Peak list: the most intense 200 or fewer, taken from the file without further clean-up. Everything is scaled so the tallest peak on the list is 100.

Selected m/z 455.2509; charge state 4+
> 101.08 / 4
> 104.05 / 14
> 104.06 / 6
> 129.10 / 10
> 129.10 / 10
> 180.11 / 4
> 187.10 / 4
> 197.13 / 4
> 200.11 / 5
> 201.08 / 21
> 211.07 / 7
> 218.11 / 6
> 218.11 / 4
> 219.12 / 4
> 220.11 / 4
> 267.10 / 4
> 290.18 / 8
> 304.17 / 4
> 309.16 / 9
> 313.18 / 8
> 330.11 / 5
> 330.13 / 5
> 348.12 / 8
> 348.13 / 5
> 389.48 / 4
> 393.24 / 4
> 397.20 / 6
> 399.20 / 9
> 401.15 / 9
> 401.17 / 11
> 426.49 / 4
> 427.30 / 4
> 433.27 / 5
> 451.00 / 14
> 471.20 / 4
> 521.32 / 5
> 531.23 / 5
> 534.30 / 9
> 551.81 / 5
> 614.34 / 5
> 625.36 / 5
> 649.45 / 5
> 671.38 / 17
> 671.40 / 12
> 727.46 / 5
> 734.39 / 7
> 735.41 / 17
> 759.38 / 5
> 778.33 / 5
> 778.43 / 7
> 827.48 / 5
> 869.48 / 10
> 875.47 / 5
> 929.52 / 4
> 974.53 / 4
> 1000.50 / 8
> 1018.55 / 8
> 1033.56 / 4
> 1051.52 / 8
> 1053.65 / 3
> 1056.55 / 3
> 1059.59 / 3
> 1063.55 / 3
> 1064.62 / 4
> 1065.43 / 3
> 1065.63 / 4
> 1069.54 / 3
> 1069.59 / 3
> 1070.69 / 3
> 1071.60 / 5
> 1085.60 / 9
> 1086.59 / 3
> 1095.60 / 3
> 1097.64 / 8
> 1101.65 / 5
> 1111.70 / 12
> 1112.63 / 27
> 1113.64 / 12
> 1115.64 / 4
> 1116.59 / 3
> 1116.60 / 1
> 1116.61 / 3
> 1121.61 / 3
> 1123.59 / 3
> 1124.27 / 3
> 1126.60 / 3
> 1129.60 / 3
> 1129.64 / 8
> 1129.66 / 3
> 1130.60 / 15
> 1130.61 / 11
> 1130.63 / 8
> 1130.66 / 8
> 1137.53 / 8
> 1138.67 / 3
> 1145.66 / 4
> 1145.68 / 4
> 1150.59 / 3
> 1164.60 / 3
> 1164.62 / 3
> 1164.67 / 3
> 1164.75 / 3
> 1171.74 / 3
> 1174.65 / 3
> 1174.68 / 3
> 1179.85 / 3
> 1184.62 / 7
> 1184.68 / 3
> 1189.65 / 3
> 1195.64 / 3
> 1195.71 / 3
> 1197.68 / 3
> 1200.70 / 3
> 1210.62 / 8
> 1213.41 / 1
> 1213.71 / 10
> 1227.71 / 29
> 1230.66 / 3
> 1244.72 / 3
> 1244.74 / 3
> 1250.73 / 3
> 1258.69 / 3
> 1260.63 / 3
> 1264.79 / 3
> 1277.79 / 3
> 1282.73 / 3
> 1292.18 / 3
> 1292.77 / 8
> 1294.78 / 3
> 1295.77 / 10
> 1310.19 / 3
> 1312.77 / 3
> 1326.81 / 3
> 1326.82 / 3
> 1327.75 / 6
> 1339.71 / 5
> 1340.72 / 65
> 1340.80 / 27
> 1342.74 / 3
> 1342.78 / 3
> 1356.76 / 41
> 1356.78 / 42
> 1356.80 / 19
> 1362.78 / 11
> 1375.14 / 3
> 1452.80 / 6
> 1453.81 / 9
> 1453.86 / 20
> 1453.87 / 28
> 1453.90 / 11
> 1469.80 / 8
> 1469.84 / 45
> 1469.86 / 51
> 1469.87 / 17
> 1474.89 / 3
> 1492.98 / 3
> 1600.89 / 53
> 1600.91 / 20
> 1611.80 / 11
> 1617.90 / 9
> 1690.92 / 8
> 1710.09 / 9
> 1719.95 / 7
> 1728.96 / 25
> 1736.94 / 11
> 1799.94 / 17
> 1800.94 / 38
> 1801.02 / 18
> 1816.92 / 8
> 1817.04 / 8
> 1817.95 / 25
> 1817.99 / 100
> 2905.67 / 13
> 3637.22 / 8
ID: KPVSKMRMATPLLM(ox)QA [85%]; else KPVSKMRM(ox)ATPLLMQA [10%]
The peaks do not settle the modification site.
PTMs: oxidation on M14; Protein: HLA class II histocompatibility antigen gamma chain (CD74, P04233); Observed mass: 1816.974 Da
Marked peaks for the leading candidate: imm. M (104.05) | y2-NH3+ (201.08) | y2+ (218.11) | y3-NH3+ (348.12) | prec-NH3++++ (451.00) | b14+++ (534.30) | b11++ (614.34) | b6+ (671.38) | b7+ (827.48) | b10-H2O+ (1112.63) | b10-H2O+ iso1 (1113.64) | y10-H2O+ (1129.60) | y10-NH3+ (1130.60) | b10+ (1130.61) | b11-NH3+ (1210.62) | b11+ (1227.71) | y11-H2O+ (1260.63) | b12+ (1340.72) | y12-CH4SO+ (1342.74) | b13+ (1453.86) | b14+ (1600.89) | b15+ (1728.96) | prec+ (1817.99)

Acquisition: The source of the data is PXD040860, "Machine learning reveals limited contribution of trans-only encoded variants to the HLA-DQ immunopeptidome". The biological source of the sample is Homo sapiens. Sample conditions: run type: fraction series; strain: IHW09075; material: HLA-homozygous B lymphoblastoid cells; medium: RPMI with 15% fetal bovine serum and sodium pyruvate; extract: HLA-DQ-bound peptides (SPVL3 antibody affinity eluate); fraction: RP-HPLC fraction 22. No protease digestion was performed before the peptides were measured. Spectra from TripleTOF 5600.